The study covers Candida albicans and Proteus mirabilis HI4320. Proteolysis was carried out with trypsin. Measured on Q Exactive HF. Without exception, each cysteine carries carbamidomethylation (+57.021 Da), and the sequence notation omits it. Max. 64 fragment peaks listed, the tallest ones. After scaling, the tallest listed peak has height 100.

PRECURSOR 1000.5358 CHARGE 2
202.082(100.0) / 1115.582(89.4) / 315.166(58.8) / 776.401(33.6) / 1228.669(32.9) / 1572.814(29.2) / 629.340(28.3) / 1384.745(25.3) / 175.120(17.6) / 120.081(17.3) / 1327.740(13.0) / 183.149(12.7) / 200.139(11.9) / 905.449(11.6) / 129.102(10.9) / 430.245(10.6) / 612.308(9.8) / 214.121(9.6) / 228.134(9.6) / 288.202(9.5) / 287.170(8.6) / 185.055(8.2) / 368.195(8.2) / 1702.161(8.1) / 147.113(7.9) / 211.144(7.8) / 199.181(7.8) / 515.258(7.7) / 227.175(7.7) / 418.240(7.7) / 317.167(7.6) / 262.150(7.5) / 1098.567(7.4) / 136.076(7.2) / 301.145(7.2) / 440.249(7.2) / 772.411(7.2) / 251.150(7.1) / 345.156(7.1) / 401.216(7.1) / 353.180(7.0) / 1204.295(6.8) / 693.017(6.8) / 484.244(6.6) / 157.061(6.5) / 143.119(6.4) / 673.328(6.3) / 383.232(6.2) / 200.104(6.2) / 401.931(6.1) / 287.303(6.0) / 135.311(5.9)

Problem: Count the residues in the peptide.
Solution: A total of 19 residues.

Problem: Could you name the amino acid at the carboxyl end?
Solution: Residue: arginine (R).

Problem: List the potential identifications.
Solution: SNLIGMGVLPLEFPNGVSR
Match confidence: 99%

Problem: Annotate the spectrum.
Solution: 120.081 (immonium F), 175.120 (y1), 183.149 (int(LP-CO)), 185.055 (b2-NH3), 199.181 (int(LI-CO)), 200.139 (int(NL-CO)), 202.082 (b2), 211.144 (int(LP)), 227.175 (int(LI)), 228.134 (int(NL)), 262.150 (y2), 287.170 (a3), 315.166 (b3), 368.195 (int(PNGV)), 401.216 (y4-NH3), 418.240 (y4), 515.258 (y5-NH3), 612.308 (y6-NH3), 629.340 (y6), 673.328 (b7), 772.411 (b8), 776.401 (y7), 905.449 (y8), 1098.567 (y10-NH3), 1115.582 (y10), 1228.669 (y11), 1327.740 (y12), 1384.745 (y13), 1572.814 (y15)

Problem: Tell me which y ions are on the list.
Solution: y1, y2, y4, y6, y7, y8, y10, y11, y12, y13 and y15.